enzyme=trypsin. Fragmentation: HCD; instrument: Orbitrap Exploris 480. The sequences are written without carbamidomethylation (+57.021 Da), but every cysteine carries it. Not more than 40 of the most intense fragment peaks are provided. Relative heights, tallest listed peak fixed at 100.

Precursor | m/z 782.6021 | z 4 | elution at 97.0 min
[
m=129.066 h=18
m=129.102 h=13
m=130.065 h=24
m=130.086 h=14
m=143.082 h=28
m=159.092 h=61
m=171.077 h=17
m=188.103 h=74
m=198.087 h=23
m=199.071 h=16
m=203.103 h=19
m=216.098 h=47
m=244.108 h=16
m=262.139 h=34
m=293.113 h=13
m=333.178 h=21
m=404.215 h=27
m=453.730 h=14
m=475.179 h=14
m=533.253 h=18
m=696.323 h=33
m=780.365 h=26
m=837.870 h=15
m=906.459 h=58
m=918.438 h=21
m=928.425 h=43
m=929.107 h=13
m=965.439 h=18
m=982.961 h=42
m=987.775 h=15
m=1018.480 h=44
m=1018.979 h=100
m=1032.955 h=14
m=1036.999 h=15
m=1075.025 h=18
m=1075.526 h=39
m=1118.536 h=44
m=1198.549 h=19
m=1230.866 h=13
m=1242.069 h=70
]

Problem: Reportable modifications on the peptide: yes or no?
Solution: No, there is none to report.

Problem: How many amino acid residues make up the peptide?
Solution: 27 residues.

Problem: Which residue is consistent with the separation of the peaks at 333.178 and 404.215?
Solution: Between the peaks lies a gap of 71.037, matching alanine (A), for which the residue mass is 71.037.

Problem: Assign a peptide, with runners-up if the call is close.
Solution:
1) NTEGGWSCSLAEYIRHNDMPIYEAADK (0.99)

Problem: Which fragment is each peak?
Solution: y1-H2O at 129.102, y1-NH3 at 130.086, internal AA at 143.082, imm(W) at 159.092, a2 at 188.103, b2-H2O at 198.087, b2-NH3 at 199.071, b2 at 216.098, internal GW at 244.108, y2 at 262.139, internal EY at 293.113, y3 at 333.178, y4 at 404.215, y8++ at 453.730, y5 at 533.253, y6 at 696.323, y13++ at 780.365, y8 at 906.459, y15++ at 918.438, y24+++ at 928.425, y16++ at 982.961, y17++ at 1018.480, y17++ M+1 at 1018.979, y18++ at 1075.025, y18++ M+1 at 1075.526, y19++ at 1118.536, y20++ at 1198.549, y21++ at 1242.069

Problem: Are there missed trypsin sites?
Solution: 1, namely after R15.

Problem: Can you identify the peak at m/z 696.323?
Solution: m/z 696.323 is due to y6, that is, the last 6 residues (YEAADK), charge 1+.